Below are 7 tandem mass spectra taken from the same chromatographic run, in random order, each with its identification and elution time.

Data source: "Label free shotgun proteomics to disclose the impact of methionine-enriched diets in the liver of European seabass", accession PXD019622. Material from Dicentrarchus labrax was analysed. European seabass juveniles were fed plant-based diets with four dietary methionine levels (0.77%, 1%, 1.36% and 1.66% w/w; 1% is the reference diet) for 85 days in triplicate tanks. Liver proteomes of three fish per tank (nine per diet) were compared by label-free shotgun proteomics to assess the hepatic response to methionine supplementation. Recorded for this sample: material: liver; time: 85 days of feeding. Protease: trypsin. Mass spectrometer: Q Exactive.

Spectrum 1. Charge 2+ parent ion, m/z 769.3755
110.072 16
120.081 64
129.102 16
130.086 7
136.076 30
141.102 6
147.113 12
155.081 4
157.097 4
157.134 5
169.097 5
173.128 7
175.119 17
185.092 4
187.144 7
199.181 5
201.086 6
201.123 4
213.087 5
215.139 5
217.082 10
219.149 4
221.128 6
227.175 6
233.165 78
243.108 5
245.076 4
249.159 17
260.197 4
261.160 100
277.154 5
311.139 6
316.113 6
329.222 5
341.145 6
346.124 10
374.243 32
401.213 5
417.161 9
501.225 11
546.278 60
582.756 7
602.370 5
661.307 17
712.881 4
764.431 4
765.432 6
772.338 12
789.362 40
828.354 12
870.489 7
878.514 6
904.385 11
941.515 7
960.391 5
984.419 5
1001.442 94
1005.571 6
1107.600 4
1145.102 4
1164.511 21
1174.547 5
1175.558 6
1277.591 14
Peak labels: 175.119: y1 +R, 546.278: y4 +GQW, 661.307: y5 +N(deam), 789.362: y6 +Q, 904.385: y7 +D, 1001.442: y8 +P, 501.225: y8^2+, 1164.511: y9 +Y, 582.756: y9^2+, 1277.591: y10 +L, 261.160: b2 +FI, 374.243: b3 +L, 772.338: y6-NH3, 984.419: y8-NH3, 233.165: a2, 185.092: internal PD-CO, 199.181: internal IL-CO, 213.087: internal PD, 227.175: internal IL, 249.159: internal LY-CO, 277.154: internal LY, 341.145: internal PDQ, 120.081: imm. F, 136.076: imm. Y
Candidates, best first: {"FILYPDQN(deam)GQWR": 0.99}
Eluted at 106.2 min

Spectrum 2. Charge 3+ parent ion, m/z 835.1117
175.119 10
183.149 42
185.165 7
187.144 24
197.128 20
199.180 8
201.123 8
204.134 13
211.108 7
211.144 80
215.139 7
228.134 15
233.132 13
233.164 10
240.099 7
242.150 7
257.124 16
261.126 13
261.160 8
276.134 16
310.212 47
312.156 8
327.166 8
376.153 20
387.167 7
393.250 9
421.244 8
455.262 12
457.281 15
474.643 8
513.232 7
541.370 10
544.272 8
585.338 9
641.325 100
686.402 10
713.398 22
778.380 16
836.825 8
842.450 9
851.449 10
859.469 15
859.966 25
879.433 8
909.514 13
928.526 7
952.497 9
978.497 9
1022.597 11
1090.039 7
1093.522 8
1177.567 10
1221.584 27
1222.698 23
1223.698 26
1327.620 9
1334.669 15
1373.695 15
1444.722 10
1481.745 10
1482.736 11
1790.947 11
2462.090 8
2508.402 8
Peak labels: 204.134: y2 +GK, 544.272: y6, 641.325: y7 +P, 778.380: y8 +H, 879.433: y9 +T, 978.497: y10 +V, 1093.522: y11 +D, 1221.584: y13 +GA, 1334.669: y14 +L, 1481.745: y15 +F, 1790.947: y18 +PVI, 211.144: b2 +PL, 310.212: b3 +V, 457.281: b4 +F, 585.338: b5 +Q, 713.398: b6 +Q, 909.514: b8 +PV, 1022.597: b9 +I, 183.149: a2, 197.128: internal PV, 201.123: internal VT, 233.164: internal IF-CO, 242.150: internal LGA, 257.124: internal QQ, 261.160: internal IF, 276.134: internal FQ, 1482.736: y15 iso1
Candidates, best first: {"PLVFQQPVIFLGADVTHPPAGDGK": 0.90}
Eluted at 126.1 min

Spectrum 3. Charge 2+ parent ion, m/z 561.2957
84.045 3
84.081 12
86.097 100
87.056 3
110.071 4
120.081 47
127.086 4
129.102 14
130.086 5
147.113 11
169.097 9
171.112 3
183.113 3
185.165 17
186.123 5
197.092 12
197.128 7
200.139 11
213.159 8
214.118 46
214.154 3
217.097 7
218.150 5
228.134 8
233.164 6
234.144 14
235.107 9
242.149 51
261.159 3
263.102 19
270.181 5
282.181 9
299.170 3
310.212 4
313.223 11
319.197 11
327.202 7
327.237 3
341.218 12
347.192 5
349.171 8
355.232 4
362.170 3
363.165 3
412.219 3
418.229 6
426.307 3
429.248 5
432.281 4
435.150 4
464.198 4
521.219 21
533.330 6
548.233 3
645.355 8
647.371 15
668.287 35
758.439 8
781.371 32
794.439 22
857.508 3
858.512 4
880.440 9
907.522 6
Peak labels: 147.113: y1 +K, 234.144: y2 +S, 349.171: y3 +D, 464.198: y4 +N(deam), 521.219: y5 +G, 668.287: y6 +F, 781.371: y7 +L, 880.440: y8 +V, 242.149: b3 +AGL, 341.218: b4 +V, 129.102: y1-H2O, 130.086: y1-NH3, 214.154: a3, 313.223: a4, 171.112: internal GL, 185.165: internal LV-CO, 213.159: internal LV, 233.164: internal LF-CO, 261.159: internal LF, 270.181: internal GLV, 435.150: internal FGN(deam)D, 84.081: imm. K-NH3, 86.097: imm. L/I, 120.081: imm. F
Candidates, best first: {"AGLVLFGN(deam)DSK": 0.99}
Eluted at 89.7 min

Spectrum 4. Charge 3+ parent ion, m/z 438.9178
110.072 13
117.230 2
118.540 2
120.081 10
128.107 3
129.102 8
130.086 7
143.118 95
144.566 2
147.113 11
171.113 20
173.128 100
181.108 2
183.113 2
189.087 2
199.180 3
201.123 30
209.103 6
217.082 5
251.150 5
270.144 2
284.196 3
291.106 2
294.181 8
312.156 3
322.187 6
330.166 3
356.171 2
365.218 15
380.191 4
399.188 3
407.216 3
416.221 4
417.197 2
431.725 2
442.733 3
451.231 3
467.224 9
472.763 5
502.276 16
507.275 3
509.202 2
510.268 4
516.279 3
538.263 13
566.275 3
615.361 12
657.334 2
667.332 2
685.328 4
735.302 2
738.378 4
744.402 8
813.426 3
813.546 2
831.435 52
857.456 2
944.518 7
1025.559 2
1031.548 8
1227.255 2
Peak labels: 147.113: y1 +K, 294.181: y2 +F, 365.218: y3 +A, 183.113: y3^2+, 502.276: y4 +H, 615.361: y5 +L, 744.402: y6 +E, 831.435: y7 +S, 416.221: y7^2+, 944.518: y8 +L, 472.763: y8^2+, 1031.548: y9 +S, 516.279: y9^2+, 171.113: b2 +GL, 284.196: b3 +I, 129.102: y1-H2O, 130.086: y1-NH3, 813.426: y7-H2O, 407.216: y7-H2O^2+, 507.275: y9-H2O^2+, 143.118: a2, 173.128: internal IS-CO, 181.108: internal HA-CO, 189.087: internal SE-CO, 201.123: internal IS, 209.103: internal HA, 217.082: internal SE, 251.150: internal LH, 312.156: internal LSE-H2O, 322.187: internal LHA, 330.166: internal LSE, 356.171: internal HAF, 380.191: internal ELH, 417.197: internal SLSE, 451.231: internal ELHA, 467.224: internal SELH, 110.072: imm. H, 120.081: imm. F
Candidates, best first: {"GLISLSELHAFK": 0.99}
Eluted at 95.6 min

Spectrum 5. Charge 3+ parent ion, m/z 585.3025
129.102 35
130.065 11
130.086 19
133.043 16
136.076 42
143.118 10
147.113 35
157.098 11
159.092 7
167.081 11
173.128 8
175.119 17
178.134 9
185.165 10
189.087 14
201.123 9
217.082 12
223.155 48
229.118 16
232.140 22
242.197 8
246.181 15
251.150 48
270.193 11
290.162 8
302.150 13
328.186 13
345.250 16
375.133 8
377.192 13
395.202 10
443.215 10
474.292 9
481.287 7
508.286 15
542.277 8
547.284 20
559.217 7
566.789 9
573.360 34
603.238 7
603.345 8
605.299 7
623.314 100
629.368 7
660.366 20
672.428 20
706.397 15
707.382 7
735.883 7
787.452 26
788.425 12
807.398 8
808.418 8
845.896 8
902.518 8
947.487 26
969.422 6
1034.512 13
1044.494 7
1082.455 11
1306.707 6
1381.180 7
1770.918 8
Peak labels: 147.113: y1 +K, 246.181: y2 +V, 345.250: y3 +V, 173.128: y3^2+, 474.292: y4 +E, 573.360: y5 +V, 672.428: y6 +V, 787.452: y7 +D, 947.487: y8 +C(cam), 1034.512: y9 +S, 251.150: b2 +HI, 395.202: b4 +GS, 508.286: b5 +I, 623.314: b6 +D, 807.398: b8 +PS, 1082.455: b10 +C(cam)D, 129.102: y1-H2O, 130.086: y1-NH3, 290.162: b3-H2O, 377.192: b4-H2O, 605.299: b6-H2O, 223.155: a2, 201.123: internal SI, 229.118: internal ID, 328.186: internal VVE, 375.133: internal C(cam)DV, 443.215: internal DVVE, 559.217: internal PSC(cam)DV, 133.043: imm. C(cam)
Candidates, best first: {"HIGSIDPSC(cam)DVVEVVK": 0.90}
Eluted at 72.4 min

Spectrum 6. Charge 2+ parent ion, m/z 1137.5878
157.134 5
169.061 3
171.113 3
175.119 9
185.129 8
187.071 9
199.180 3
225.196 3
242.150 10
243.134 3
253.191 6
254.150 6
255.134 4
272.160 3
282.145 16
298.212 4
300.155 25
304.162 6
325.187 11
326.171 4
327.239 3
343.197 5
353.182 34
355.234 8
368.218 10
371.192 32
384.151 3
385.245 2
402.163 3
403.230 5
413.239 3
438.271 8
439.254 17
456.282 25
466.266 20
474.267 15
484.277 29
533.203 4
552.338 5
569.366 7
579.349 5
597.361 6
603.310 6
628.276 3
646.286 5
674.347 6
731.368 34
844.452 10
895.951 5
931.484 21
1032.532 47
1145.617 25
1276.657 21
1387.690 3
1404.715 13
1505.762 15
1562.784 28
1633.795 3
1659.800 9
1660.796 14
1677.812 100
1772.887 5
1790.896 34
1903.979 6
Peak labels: 175.119: y1 +R, 304.162: y2 +E, 403.230: y3 +V, 474.267: y4 +A, 603.310: y5 +E, 674.347: y6 +A, 731.368: y7 +G, 844.452: y8 +L, 931.484: y9 +S, 1032.532: y10 +T, 1145.617: y11 +I, 1276.657: y12 +M, 1404.715: y13 +Q, 1505.762: y14 +T, 1562.784: y15 +G, 1677.812: y16 +N(deam), 1790.896: y17 +I, 895.951: y17^2+, 1903.979: y18 +L, 187.071: b2 +EG, 300.155: b3 +L, 371.192: b4 +A, 484.277: b5 +L, 597.361: b6 +I, 1387.690: y13-NH3, 1659.800: y16-H2O, 1660.796: y16-NH3, 1772.887: y17-H2O, 169.061: b2-H2O, 282.145: b3-H2O, 353.182: b4-H2O, 466.266: b5-H2O, 579.349: b6-H2O, 272.160: a3, 343.197: a4, 456.282: a5, 569.366: a6, 157.134: internal LA-CO, 171.113: internal GL, 185.129: internal LA, 242.150: internal GLA, 298.212: internal LAL, 355.234: internal GLAL, 402.163: internal N(deam)GTQ, 413.239: internal ALIN(deam)
Candidates, best first: {"EGLALIN(deam)GTQMITSLGAEAVER": 0.99}
Eluted at 144.4 min

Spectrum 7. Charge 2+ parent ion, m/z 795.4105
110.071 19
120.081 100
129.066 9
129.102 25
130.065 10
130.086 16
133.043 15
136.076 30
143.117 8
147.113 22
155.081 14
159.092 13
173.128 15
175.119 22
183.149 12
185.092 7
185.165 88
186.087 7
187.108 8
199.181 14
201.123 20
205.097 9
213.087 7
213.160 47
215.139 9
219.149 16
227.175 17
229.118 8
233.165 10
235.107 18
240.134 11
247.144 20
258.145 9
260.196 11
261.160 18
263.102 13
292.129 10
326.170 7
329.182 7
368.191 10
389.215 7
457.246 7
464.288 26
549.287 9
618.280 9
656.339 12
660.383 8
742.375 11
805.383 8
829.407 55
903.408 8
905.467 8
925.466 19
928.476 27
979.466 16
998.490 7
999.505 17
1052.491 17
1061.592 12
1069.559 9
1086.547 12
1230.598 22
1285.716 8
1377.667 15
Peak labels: 147.113: y1 +K, 260.196: y2 +L, 464.288: y4 +GF, 742.375: y6 +YN(deam), 829.407: y7 +S, 928.476: y8 +V, 999.505: y9 +A, 1086.547: y10 +S, 1230.598: y12 +GS, 1377.667: y13 +F, 213.160: b2 +LV, 129.102: y1-H2O, 130.086: y1-NH3, 185.165: a2, 187.108: internal VS, 205.097: internal FG, 219.149: internal VF-CO, 233.165: internal FL-CO, 240.134: internal SAV-H2O, 247.144: internal VF, 258.145: internal SAV, 261.160: internal FL, 292.129: internal FGS, 120.081: imm. F, 136.076: imm. Y
Candidates, best first: {"LVFGSSAVSYN(deam)GFLK": 0.98}
Eluted at 118.5 min